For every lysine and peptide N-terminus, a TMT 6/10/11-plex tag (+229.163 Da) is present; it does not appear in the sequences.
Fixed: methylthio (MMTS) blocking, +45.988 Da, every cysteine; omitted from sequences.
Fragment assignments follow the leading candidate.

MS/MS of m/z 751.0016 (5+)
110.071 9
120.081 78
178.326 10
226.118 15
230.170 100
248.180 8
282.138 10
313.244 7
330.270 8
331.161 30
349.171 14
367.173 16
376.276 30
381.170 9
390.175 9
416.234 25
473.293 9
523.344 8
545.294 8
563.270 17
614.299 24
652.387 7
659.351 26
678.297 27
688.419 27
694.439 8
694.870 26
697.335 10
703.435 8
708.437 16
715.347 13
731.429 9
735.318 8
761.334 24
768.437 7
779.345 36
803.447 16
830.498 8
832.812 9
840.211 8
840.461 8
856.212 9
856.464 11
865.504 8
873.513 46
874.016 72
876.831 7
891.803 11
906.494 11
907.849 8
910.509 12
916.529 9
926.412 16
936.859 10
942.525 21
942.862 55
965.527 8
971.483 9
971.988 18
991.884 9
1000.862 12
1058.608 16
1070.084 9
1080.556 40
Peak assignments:
331.161  y3 +PQS
688.419  y4 +K
803.447  y5 +D
916.529  y6 +I
873.513  y11^2
942.525  y18^3
416.234  b2 +GE
563.270  b3 +M[+15.9949]
678.297  b4 +D
779.345  b5 +T
926.412  b6 +F
614.299  b4-CH4SO
715.347  b5-CH4SO
761.334  b5-H2O
703.435  internal-PTFK
731.429  internal-PKFE
830.498  internal-PKFEV
965.527  internal-PTFKFD
120.081  F immonium
230.170  tag ion
874.016  y11^2 13C
942.862  y18^3 13C
First choice: GEM[+15.9949]DTFPTFKFDDPKFEVIDKPQS
Match probability: 90%
Modified residues: oxidation on M3
Chemical formula: C161[13C]16H268N32[15N]4O50S
Theoretical neutral mass: 3749.9674 Da
Share of listed intensity explained: 57%
Bond coverage: 10 of 23
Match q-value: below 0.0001
Protein match: ATP synthase peripheral stalk subunit F6, mitochondrial (Atp5pf, P97450)
Taxon: Mus musculus
Precursor neutral mass: 3749.972 Da

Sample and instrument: The origin of the sample is Mus musculus. Tissue proteins extracted, trypsin digested, TMT 10-plex labeled and pooled; acetyl-lysine immunoaffinity enrichment, then TiO2 phosphopeptide enrichment of flow-through; 2D nanoLC-MS/MS on Dionex UltiMate 3000 with Orbitrap Fusion Lumos, MS2 quantification. Sample conditions: strain: C57BL/6J; material: quadriceps muscle; extract: TiO2 phosphopeptide enrichment (acetyl-lysine flow-through); sex: female; mixed groups: young, aged, aged + Corylin, pooled reference. Digestion of the proteins employed trypsin. The spectra were recorded on Orbitrap Fusion Lumos.